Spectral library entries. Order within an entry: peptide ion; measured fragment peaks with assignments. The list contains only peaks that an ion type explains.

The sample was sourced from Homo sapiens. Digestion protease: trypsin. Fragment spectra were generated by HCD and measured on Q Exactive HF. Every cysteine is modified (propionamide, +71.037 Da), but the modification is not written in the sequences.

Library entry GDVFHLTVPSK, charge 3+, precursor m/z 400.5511
84.08 325 imm. K-NH3
86.10 999 imm. L/I
88.04 90 imm. D
110.07 955 imm. H
120.08 420 imm. F
129.10 324 y1-H2O
130.09 220 y1-NH3
145.06 244 a2
147.11 367 y1
166.10 96 y3²⁺
173.05 246 b2
201.12 146 internal-TV
234.14 294 y2
251.15 178 internal-HL
257.14 93 internal-FH-CO
285.13 322 internal-FH
313.19 110 y3-H2O
331.20 865 y3
384.20 146 internal-VFH
391.23 378 y7²⁺
398.22 90 internal-FHL
464.76 138 y8²⁺
531.31 124 y5
644.40 194 y6
Probability: 99%